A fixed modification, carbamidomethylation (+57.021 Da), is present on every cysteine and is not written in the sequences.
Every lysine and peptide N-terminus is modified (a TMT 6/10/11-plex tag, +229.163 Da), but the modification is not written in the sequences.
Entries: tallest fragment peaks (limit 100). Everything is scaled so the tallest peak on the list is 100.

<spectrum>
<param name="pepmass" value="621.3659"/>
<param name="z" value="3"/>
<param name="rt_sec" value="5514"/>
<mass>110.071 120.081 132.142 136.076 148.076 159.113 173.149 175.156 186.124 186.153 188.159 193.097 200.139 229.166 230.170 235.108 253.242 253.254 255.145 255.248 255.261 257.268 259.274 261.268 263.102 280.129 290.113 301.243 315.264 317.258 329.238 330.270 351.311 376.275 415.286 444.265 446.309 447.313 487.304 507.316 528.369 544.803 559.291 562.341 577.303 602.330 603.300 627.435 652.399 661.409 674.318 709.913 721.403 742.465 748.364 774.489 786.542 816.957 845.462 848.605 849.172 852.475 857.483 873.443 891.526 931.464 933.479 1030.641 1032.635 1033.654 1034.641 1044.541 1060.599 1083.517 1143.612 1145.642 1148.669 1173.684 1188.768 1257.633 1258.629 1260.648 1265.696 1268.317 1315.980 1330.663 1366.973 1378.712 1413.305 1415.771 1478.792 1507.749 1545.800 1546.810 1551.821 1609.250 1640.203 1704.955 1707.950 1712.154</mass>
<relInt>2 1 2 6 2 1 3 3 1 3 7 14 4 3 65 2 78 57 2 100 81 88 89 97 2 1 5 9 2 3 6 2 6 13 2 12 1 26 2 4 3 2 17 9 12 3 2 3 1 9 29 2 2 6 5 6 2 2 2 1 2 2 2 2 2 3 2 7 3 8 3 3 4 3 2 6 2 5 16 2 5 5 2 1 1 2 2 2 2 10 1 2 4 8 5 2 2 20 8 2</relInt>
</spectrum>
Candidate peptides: {"VDDN(deam)GKIVDAK": "99%"}
Modifications: deamidation on N4; Calculated monoisotopic mass: 1861.0765 Da; Bond coverage: 9 of 10; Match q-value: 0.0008; Protein match: Iron-sulfur cluster assembly enzyme ISCU (MGAL_10B042676, A0A8B6FDW2); Protein positions: 75-85; Protein's organism: Mytilus galloprovincialis; Neutral mass: 1861.076 Da
Matched peaks:
- 230.17: tag ion
- 674.32: b4
- 447.31: y2
- 559.29: b3
- 1188.77: y7
- 376.28: y1
- 444.27: b2
- 1415.77: b9
- 562.34: y3
- 301.24: a1
- 661.41: y4
- 329.24: b1
- 774.49: y5
- 544.80: b6^2
- 709.91: y9^2
- 652.40: y8^2

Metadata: Species: Mytilus galloprovincialis. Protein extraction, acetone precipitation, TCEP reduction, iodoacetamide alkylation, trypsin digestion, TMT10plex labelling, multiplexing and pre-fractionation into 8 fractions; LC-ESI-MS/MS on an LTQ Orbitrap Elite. Sample details: material: oocytes; multiplexed conditions: seawater control, DMSO 1.5 M, ethylene glycol 1.5 M, each cryoprotectant with flash freezing or monitored slow freezing; fraction: 3. The proteins underwent trypsin digestion. Mass spectrometer: LTQ Orbitrap Elite.